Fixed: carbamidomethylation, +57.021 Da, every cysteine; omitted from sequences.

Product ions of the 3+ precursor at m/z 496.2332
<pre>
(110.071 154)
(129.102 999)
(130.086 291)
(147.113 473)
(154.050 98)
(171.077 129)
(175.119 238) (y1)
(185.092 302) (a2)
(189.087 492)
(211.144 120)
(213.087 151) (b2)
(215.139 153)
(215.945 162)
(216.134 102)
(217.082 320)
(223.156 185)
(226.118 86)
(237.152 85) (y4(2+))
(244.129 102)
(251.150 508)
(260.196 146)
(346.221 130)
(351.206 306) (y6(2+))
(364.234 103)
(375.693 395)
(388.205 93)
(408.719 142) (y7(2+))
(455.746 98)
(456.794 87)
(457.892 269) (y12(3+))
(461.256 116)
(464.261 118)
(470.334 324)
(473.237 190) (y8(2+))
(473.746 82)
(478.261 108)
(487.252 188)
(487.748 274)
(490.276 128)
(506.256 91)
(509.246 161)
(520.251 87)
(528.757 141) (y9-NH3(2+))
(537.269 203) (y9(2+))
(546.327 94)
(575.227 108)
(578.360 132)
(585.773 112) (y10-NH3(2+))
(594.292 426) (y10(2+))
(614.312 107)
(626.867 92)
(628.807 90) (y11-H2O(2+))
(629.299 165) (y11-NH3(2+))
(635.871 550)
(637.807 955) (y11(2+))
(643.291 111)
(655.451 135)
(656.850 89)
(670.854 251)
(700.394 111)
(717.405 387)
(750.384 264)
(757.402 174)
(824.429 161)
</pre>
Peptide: DPSNQEDVEAARR
Estimated confidence: confident
Molecular formula: C58H95N21O25 | Calculated monoisotopic mass: 1485.6808 Da | Mass error: -2.0 ppm | Matched intensity: 28% | Backbone bonds with an ion: 9 of 12 | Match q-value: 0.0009

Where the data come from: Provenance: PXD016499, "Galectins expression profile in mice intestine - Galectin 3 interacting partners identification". Origin (species): Mus musculus. Recorded for this sample: strain: C57BL/6; material: jejunum enterocytes. Digestion was done with trypsin. Tandem mass spectra were obtained by HCD.